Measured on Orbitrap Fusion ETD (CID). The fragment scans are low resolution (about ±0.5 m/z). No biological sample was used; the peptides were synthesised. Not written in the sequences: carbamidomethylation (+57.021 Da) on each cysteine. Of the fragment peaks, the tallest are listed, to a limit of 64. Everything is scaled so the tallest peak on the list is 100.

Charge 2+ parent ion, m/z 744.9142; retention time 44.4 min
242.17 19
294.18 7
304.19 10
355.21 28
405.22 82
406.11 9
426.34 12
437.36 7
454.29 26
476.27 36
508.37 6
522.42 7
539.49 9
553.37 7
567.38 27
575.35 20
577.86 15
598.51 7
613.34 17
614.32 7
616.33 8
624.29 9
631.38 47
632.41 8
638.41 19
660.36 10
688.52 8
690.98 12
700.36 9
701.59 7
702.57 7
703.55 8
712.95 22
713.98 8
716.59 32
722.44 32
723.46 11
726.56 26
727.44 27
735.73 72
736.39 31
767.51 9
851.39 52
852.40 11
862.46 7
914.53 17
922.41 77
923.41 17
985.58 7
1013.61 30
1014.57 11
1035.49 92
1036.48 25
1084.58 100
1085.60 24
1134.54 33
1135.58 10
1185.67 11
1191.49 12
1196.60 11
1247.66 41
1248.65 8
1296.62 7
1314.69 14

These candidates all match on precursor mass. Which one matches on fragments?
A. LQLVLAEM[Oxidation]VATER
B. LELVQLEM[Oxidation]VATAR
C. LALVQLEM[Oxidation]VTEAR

A, i.e. LQLVLAEM[Oxidation]VATER. Series b and y, matched ions: 24 for A, 4 for B and 12 for C.

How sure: near certain, 99%
Fragment ions: 242.17 -> b2+ | 304.19 -> y2+ | 355.21 -> b3+ | 405.22 -> y3+ | 406.11 -> y3+ M+1 | 426.34 -> a4+ or y7++ | 437.36 -> b4-NH3+ | 454.29 -> b4+ | 476.27 -> y4+ | 567.38 -> b5+ | 575.35 -> y5+ | 624.29 -> y11++ | 638.41 -> b6+ | 688.52 -> y12++ | 722.44 -> y6+ | 723.46 -> y6+ M+1 | 735.73 -> precursor-H2O++ | 767.51 -> b7+ | 851.39 -> y7+ | 852.40 -> y7+ M+1 | 914.53 -> b8+ | 922.41 -> y8+ | 923.41 -> y8+ M+1 | 985.58 -> a9+ | 1013.61 -> b9+ | 1014.57 -> b9+ M+1 | 1035.49 -> y9+ | 1036.48 -> y9+ M+1 | 1084.58 -> b10+ | 1085.60 -> b10+ M+1 | 1134.54 -> y10+ | 1135.58 -> y10+ M+1 | 1185.67 -> b11+ | 1247.66 -> y11+ | 1248.65 -> y11+ M+1 | 1296.62 -> b12-H2O+ | 1314.69 -> b12+